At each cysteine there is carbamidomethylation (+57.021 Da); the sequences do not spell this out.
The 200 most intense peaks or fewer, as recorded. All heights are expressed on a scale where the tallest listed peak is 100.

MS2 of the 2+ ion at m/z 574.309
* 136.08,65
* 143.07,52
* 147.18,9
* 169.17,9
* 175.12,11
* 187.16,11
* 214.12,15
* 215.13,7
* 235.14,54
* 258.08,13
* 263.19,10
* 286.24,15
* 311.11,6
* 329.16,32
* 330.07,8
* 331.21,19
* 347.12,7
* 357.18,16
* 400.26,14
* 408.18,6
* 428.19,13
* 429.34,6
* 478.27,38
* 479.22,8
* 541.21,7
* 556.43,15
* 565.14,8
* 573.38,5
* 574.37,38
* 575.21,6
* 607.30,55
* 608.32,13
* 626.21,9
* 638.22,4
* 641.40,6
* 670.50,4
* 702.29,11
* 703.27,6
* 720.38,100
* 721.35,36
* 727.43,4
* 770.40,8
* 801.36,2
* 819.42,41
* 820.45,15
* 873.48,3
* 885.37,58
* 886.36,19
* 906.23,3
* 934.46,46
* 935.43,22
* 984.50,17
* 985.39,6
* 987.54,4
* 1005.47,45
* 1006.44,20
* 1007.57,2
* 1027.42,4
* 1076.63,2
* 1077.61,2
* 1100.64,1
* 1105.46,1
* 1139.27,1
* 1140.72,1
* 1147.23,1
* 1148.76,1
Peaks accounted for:
ion	m/z
y1	175.12
y3	331.21
y4	478.27
y5	607.30
y6	720.38
y7	819.42
y8	934.46
y9	1005.47
y10	1076.63
b2	143.07
b3	214.12
b4	329.16
b5	428.19
b6	541.21
b7	670.50
y6-H2O	702.29
y7-H2O	801.36
y9-H2O	987.54
b4-H2O	311.11
y4 iso1	479.22
y5 iso1	608.32
y6 iso1	721.35
y7 iso1	820.45
y8 iso1	935.43
y9 iso1	1006.44
y10 iso1	1077.61
Proposed peptide: AAADVIEFGVR, probability 0.99
Formula: C51H82N14O16
Bond coverage: 9 of 10
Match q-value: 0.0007
Observed mass: 1146.603 Da
Peptide ends: one end was not made by the enzyme

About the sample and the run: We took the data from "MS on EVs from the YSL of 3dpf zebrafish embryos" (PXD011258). Organism(s): Danio rerio. Recorded for this sample: material: extracellular vesicles. The peptides result from digestion with trypsin. Setup: LTQ Orbitrap, HCD. Fragment m/z values are accurate only to about 0.5.